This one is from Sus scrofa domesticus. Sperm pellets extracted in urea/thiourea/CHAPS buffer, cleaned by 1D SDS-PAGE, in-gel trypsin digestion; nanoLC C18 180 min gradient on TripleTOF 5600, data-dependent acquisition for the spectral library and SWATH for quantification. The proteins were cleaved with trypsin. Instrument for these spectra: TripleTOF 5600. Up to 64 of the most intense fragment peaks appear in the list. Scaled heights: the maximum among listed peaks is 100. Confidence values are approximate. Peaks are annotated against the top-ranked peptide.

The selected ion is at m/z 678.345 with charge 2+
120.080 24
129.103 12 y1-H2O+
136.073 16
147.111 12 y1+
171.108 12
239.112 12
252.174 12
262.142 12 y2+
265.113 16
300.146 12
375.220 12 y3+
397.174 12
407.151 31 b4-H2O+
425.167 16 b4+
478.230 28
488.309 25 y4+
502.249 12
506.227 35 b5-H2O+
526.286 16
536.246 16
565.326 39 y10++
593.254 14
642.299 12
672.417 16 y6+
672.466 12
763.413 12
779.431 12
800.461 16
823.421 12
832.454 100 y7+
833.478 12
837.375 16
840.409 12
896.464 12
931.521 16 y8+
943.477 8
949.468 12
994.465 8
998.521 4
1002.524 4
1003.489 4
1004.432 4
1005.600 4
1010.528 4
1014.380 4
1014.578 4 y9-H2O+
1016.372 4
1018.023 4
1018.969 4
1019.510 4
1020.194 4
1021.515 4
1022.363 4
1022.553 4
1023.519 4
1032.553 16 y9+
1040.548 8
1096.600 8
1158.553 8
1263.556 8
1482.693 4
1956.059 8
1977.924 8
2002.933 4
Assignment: [-17.0265]-QDPTVC[+57.0215]ALLIDK
Estimated probability: 99%
Modifications: cyclisation to pyroglutamate on the N-terminus and carbamidomethylation on C6
Formula: C59H98N14O20S
Explained intensity: 42%
Backbone bonds with an ion: 9 of 11
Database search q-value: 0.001
Protein: Glutathione S-transferase omega (GSTO2, A0A8D0NJ13)
Protein's organism: Sus scrofa
Observed mass: 1354.675 Da